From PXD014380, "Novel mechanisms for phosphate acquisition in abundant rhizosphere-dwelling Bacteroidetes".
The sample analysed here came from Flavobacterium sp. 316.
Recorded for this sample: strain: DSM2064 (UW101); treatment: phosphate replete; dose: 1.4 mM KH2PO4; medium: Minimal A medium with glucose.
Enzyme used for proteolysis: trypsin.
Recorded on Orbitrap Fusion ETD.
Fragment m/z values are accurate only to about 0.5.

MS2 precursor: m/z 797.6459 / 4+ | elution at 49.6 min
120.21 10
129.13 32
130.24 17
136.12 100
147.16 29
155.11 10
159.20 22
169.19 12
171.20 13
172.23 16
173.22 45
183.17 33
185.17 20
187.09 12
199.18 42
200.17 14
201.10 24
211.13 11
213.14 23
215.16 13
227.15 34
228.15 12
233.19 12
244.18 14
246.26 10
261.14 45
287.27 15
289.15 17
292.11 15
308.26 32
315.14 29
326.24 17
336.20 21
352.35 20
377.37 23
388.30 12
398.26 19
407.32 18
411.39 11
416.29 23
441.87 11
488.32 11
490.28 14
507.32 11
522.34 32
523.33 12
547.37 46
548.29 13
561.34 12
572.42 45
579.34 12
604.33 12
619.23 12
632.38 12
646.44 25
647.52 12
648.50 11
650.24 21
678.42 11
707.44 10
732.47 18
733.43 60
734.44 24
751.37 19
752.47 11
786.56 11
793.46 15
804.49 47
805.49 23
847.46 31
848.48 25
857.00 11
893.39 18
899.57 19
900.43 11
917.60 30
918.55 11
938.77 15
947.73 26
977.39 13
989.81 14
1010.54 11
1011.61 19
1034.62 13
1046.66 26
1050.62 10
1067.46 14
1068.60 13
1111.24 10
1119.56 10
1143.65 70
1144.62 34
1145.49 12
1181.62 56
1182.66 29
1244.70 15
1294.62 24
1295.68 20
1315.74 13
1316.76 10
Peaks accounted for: y1 +K at 147.16 | y3 +TE at 377.37 | y4 +L at 490.28 | y5 +G at 547.37 | y6 +V at 646.44 | y7 +S at 733.43 | y8 +A at 804.49 | y9 +I at 917.60 | y10 +E at 1046.66 | y11 +P at 1143.65 | y11^2 at 572.42 | y12 +T at 1244.70 | y13 +A at 1315.74 | y18^2 at 947.73 | b2 +GL at 171.20 | b3 +H at 308.26 | b4 +V at 407.32 | b12 at 1294.62 | y1-H2O at 129.13 | parent-H2O^4 at 793.46 | immonium Y at 136.12 | y5 isotope at 548.29 | y6 isotope at 647.52 | y7 isotope at 734.44 | y8 isotope at 805.49 | y9 isotope at 918.55 | y11 isotope at 1144.62 | b12 isotope at 1295.68 | y13 isotope at 1316.76
First choice: GLHVEPIDYGNVPGC[Carbamidomethyl]TYATPEIASVGLTEK (99%)
Molecular formula: C141H219N35O47S
Matched intensity: 40%
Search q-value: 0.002
Protein: Dihydrolipoyl dehydrogenase (lpd, A0AAC9GJ50)
Neutral mass: 3186.554 Da
Order not fixed by the main ion series: G1-L2, E5-V12, P13-Y17, T28-E29